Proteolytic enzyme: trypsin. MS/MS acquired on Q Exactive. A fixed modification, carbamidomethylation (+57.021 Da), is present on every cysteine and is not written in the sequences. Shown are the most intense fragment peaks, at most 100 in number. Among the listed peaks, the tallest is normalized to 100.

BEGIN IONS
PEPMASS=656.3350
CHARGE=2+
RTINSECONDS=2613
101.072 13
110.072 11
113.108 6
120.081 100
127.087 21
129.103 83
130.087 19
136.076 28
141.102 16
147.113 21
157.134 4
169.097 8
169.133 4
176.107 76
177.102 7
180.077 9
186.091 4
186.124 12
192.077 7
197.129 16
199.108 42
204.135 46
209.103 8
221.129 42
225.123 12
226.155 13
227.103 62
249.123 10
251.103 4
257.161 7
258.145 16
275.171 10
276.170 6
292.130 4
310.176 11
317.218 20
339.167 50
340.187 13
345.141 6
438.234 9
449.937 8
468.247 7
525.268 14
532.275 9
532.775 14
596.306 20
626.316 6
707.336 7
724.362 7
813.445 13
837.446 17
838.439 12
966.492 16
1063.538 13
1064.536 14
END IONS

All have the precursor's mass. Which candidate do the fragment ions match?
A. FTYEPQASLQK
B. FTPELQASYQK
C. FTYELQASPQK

Option B. Matched b and y ions: 5 for A, 11 for B and 5 for C.

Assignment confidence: near certain, 99%
Annotation: immonium F = 120.08; y1-H2O = 129.10; a2 = 221.13; immonium Y = 136.08; y1 = 147.11; y5 = 596.31; y1-NH3 = 130.09; y7 = 837.45; y2-NH3 = 258.15; y8 = 966.49; y4 = 525.27; y9 isotope = 1064.54; int PEL = 340.19; immonium Q = 101.07; y9 = 1063.54; y2 = 275.17; b2 = 249.12; y3 = 438.23; y9^2+ = 532.28; y2-H2O = 257.16; int PELQ = 468.25; y6 = 724.36; y6-NH3 = 707.34; int PELQAS = 626.32